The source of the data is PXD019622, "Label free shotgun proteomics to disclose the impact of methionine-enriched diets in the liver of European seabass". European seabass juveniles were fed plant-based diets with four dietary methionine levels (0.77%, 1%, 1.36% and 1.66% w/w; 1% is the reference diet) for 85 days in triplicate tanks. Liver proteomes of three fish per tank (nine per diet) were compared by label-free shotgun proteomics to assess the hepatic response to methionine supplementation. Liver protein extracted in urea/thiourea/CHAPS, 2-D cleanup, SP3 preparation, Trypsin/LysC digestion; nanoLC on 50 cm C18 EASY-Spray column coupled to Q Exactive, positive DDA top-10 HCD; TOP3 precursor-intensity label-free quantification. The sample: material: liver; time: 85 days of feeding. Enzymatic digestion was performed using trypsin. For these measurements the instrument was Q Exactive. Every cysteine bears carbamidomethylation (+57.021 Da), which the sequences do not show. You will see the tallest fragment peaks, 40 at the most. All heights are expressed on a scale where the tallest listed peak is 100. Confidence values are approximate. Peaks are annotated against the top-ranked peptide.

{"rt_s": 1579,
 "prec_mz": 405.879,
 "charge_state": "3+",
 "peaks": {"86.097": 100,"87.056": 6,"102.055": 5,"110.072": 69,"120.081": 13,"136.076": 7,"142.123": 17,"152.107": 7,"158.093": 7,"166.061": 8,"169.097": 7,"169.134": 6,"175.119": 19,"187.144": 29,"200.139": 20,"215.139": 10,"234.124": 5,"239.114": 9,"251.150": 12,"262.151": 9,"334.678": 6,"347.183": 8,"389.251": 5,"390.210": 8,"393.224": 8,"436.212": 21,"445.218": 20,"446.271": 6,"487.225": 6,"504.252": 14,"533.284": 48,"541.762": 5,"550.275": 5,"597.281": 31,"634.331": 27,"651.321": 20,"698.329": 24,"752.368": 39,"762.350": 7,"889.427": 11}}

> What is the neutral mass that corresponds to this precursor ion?
It is 1214.615 Da, since (m/z − 1.00728) × 3 gives that value.

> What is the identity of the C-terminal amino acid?
Arginine, symbol R.

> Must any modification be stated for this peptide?
No, none to report.

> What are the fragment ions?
{"immonium L/I": 86.097, "immonium H": 110.072, "y6": 752.368, "y7-18(2+)": 436.212, "y7(2+)": 445.218, "y5": 651.321, "y1": 175.119, "y4": 504.252, "immonium F": 120.081, "internal IH": 251.150, "y7": 889.427, "y2": 262.151, "internal HT": 239.114, "y3": 390.210, "y1-17": 158.093, "y4-17": 487.225, "immonium N": 87.056}

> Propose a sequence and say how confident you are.
VNIHTFNQSR
Conf.: 0.99
Alternative assignments: none in contention

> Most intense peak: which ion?
Identity of m/z 86.097: immonium L/I - the immonium ion of leucine or isoleucine.

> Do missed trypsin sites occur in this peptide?
No missed cleavages.

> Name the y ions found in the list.
y1, y2, y3, y4, y5, y6 and y7.